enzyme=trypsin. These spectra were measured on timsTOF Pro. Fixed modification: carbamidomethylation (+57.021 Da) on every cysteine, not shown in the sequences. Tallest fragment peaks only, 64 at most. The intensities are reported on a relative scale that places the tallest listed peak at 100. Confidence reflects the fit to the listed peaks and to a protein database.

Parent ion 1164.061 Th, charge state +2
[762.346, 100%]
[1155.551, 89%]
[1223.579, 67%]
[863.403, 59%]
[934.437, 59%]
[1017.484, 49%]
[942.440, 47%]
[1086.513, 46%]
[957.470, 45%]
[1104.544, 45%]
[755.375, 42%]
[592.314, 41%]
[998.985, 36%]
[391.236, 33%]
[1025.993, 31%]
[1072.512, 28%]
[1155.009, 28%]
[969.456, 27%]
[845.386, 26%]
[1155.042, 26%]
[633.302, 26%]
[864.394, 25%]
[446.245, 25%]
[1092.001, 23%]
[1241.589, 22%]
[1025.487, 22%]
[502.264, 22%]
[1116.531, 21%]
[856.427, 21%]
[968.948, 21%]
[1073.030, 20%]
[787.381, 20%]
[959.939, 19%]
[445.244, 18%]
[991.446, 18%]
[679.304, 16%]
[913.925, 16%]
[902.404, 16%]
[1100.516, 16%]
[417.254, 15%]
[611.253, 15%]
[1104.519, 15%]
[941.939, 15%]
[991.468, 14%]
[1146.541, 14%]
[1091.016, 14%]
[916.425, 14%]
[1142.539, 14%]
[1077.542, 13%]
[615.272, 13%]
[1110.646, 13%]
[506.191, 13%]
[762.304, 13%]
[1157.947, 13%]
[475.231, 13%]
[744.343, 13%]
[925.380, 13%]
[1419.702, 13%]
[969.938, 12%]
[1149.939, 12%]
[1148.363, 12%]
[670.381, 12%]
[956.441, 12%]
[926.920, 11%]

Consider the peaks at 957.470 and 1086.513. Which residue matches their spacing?
Here the gap is 129.043, a match for glutamate (E) with its residue mass of 129.043.

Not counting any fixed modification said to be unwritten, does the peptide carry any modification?
Modifications to report: none.

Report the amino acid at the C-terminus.
K (lysine).

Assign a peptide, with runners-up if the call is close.
PSFLGMETAGIHETTYNSIMK
Match confidence: 99%

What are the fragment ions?
b7 762.346 | parent-NH3(2+) 1155.551 | y10 1223.579 | b8 863.403 | b9 934.437 | y9 1086.513 | y8 957.470 | b11 1104.544 | y6 755.375 | y5 592.314 | y3 391.236 | b19(2+) M+1 1025.993 | b18(2+) M+1 969.456 | b8-H2O 845.386 | parent-H2O(2+) 1155.042 | b6 633.302 | b12 1241.589 | b19(2+) 1025.487 | b5 502.264 | y7 856.427 | b18(2+) 968.948 | b18-H2O(2+) 959.939 | b4 445.244 | b10 991.446 | y17(2+) 941.939 | b20(2+) 1091.016 | b9-H2O 916.425 | b7-H2O 744.343

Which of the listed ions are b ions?
b4, b5, b6, b7, b8, b9, b10, b11, b12, b18, b19 and b20.

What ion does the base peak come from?
m/z 762.346 is b7: the first 7 residues (PSFLGME), charge 1+.